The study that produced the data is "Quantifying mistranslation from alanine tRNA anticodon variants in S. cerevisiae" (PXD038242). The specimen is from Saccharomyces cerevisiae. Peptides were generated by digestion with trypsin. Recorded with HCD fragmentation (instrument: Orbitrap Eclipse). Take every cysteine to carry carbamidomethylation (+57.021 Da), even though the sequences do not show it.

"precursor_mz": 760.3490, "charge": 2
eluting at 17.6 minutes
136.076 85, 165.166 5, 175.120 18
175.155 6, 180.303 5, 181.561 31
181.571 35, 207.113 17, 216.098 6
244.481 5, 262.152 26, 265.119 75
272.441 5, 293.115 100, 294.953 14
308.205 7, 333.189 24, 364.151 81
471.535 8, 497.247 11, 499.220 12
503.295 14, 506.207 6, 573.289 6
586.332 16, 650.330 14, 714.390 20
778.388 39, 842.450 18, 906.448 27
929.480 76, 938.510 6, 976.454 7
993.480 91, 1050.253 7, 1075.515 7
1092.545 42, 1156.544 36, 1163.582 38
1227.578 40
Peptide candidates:
  YEAYSQQM[+15.9949]K[+42.0106]ASR (prob. 0.99)
Modifications: oxidation on M8 and acetylation on K9 | Chemical formula: C64H98N18O23S | Calculated mass: 1518.6773 Da | Precursor error: +4.0 ppm | Explained intensity: 83% | Bonds covered: 10 of 11 | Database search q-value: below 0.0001 | Observed mass: 1518.683 Da
Fragment assignments: 136.076 imm Y, 175.120 y1, 216.098 int(SQ), 262.152 y2, 265.119 a2, 293.115 b2, 333.189 y3, 364.151 b3, 497.247 y8²⁺, 503.295 y4, 586.332 y5-CH4SO, 650.330 y5, 714.390 y6-CH4SO, 778.388 y6, 842.450 y7-CH4SO, 906.448 y7, 929.480 y8-CH4SO, 976.454 y8-NH3, 993.480 y8, 1092.545 y9-CH4SO, 1156.544 y9, 1163.582 y10-CH4SO, 1227.578 y10